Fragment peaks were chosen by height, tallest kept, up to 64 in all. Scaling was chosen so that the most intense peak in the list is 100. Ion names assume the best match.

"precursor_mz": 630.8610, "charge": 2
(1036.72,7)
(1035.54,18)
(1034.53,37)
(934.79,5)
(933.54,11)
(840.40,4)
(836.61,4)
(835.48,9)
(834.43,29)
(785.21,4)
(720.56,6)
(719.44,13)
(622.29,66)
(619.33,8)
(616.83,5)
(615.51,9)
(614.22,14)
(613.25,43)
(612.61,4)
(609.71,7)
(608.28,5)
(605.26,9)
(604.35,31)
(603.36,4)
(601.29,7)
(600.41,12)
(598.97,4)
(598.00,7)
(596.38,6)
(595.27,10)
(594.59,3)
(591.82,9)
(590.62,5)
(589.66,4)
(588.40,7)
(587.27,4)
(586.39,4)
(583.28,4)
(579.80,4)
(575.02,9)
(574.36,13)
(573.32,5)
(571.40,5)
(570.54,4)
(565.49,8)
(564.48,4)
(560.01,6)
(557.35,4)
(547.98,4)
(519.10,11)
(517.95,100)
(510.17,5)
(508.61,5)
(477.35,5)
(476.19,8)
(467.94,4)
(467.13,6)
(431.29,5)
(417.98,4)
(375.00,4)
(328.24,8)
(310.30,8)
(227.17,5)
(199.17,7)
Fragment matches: 476.19: y4, 604.35: y5 +K, 719.44: y6 +D, 834.43: y7 +D, 933.54: y8 +V, 1034.53: y9 +T, 517.95: y9(2+), 574.36: y10(2+) +I, 227.17: b2 +II, 328.24: b3 +T, 586.39: y5-18, 310.30: b3-18, 199.17: a2, 622.29: parent-18(2+), 605.26: y5+i, 720.56: y6+i, 835.48: y7+i, 1035.54: y9+i
Best candidate: IITVDDKTSLR
Confidence: very strong, 99%
Mods: none
Error: -0.8 ppm
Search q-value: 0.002
Source protein: Tyrosine-protein kinase JAK1 (Jak1, P52332)
Precursor neutral mass: 1259.707 Da

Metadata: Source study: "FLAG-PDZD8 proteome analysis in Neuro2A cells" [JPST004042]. This one is from Mus musculus. The sample: strain: Neuro2A; material: cells; extract: anti-FLAG immunoprecipitate, SDS-PAGE separated. Enzymatic digestion was performed using trypsin. Measured on LTQ Orbitrap. Expect fragment mass errors of up to 0.5 m/z.